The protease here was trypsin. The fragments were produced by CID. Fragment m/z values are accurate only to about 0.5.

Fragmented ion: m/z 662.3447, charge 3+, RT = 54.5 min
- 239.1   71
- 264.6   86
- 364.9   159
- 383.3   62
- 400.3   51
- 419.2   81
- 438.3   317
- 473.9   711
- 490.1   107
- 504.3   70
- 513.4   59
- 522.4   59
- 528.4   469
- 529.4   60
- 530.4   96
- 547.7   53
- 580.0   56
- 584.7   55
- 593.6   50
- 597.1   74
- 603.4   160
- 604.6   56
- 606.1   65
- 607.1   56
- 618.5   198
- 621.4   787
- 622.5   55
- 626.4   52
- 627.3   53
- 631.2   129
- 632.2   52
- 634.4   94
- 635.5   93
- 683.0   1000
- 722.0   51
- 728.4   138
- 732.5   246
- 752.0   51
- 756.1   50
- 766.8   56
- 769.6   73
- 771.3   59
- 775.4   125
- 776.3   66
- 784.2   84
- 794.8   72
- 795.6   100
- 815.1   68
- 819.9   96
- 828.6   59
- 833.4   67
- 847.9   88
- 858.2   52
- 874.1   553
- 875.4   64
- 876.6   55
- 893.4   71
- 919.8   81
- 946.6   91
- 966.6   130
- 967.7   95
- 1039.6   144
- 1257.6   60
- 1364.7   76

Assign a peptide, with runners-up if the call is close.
{"THPSVVPGC[+47.9847]IAFSLPQRK": 0.90}

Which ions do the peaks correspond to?
528.4,y4
264.6,y4++
728.4,y6
364.9,y6++
438.3,y7++
946.6,y8
473.9,y8++
530.4,y9++
606.1,y10++
634.4,y11++
1364.7,y12
683.0,y12++
732.5,y13++
874.1,y16++
239.1,b2
522.4,b5
621.4,b6
775.4,b8
1039.6,b10
1257.6,b12
919.8,b17++
504.3,b5-H2O
603.4,b6-H2O
529.4,y4 M+1
622.5,b6 M+1
776.3,b8 M+1